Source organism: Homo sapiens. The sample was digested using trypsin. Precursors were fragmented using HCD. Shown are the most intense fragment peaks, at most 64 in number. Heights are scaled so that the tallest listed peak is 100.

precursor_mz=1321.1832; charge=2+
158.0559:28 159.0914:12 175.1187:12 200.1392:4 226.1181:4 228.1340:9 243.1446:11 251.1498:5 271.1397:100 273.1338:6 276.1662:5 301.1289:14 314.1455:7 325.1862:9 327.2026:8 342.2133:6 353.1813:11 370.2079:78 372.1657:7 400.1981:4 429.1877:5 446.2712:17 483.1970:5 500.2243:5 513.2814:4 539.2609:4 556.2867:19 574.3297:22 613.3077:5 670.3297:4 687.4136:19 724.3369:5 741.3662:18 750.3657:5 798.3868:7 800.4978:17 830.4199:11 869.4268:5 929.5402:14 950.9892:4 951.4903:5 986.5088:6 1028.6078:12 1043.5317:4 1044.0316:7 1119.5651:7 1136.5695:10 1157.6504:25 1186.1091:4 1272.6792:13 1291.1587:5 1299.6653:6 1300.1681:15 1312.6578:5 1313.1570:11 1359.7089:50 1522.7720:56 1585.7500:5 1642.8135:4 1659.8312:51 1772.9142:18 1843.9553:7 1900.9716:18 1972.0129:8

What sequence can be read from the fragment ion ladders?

Precursor neutral mass is 2640.352 Da (m/z 1321.1832, charge state 2+).

In the y series, reading runs from the C-terminus and begins at water plus a proton (19.018):
y1 175.1187: +156.1009 = R
y2 276.1662: +101.0475 = T
y4 446.2712: +170.1050 = a gap, perhaps A + V, or G + L/I
y5 574.3297: +128.0585 = Q
y6 687.4136: +113.0839 = L/I
y7 800.4978: +113.0842 = L/I
y8 929.5402: +129.0424 = E
y9 1028.6078: +99.0676 = V
y10 1157.6504: +129.0426 = E
y11 1272.6792: +115.0288 = D
y12 1359.7089: +87.0297 = S
y13 1522.7720: +163.0631 = Y
y14 1659.8312: +137.0592 = H
y15 1772.9142: +113.0830 = L/I
y16 1843.9553: +71.0411 = A
y17 1900.9716: +57.0163 = G
y18 1972.0129: +71.0413 = A
Between the last y ion and the whole peptide (MH+): 669.35 = a gap, not read here

The b series is read from the N-terminus and starts from a proton (1.007):
b1 158.0559: +157.0486 = N with the terminal +43.01
b2 271.1397: +113.0838 = L/I
b3 370.2079: +99.0682 = V
b4 556.2867: +186.0788 = W
b5 670.3297: +114.0430 = N
b6 741.3662: +71.0365 = A
b7 798.3868: +57.0206 = G
b8 869.4268: +71.0400 = A
b10 1119.5651: +250.1383 = a gap, perhaps H + L/I

Together the steps give (carb)-NLVWNAGALHYSDEVELLQ<gap 170.1050>TR, with each open stretch written as its mass. Each L may be isoleucine.

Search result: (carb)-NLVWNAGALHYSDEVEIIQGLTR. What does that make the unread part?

The gap of 170.1050 is GL, calculated 170.106.
Calculated mass 2640.330 Da; observed 2640.352 Da.

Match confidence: 0.99
Fragment ions: 175.1187: y1 +R | 276.1662: y2 +T | 446.2712: y4 +GL | 574.3297: y5 +Q | 687.4136: y6 +I | 800.4978: y7 +I | 929.5402: y8 +E | 1028.6078: y9 +V | 1157.6504: y10 +E | 1272.6792: y11 +D | 1359.7089: y12 +S | 1522.7720: y13 +Y | 1659.8312: y14 +H | 830.4199: y14(2+) | 1772.9142: y15 +L | 1843.9553: y16 +A | 1900.9716: y17 +G | 950.9892: y17(2+) | 1972.0129: y18 +A | 986.5088: y18(2+) | 1043.5317: y19(2+) +N | 1136.5695: y20(2+) +W | 1186.1091: y21(2+) +V | 158.0559: b1 +(carb)-N | 271.1397: b2 +L | 370.2079: b3 +V | 556.2867: b4 +W | 670.3297: b5 +N | 741.3662: b6 +A | 798.3868: b7 +G | 869.4268: b8 +A | 1119.5651: b10 +LH | 1642.8135: y14-NH3 | 353.1813: b3-NH3 | 539.2609: b4-NH3 | 724.3369: b6-NH3 | 243.1446: a2 | 342.2133: a3 | 1312.6578: p-NH3(2+) | 251.1498: LH internal | 273.1338: WN-CO internal | 301.1289: WN internal | 314.1455: NAGA internal | 372.1657: WNA internal | 400.1981: VWN internal | 429.1877: WNAG internal | 513.2814: LVWN internal | 159.0914: W immonium | 951.4903: y17(2+) iso1 | 1044.0316: y19(2+) iso1 | 1313.1570: p-NH3(2+) iso1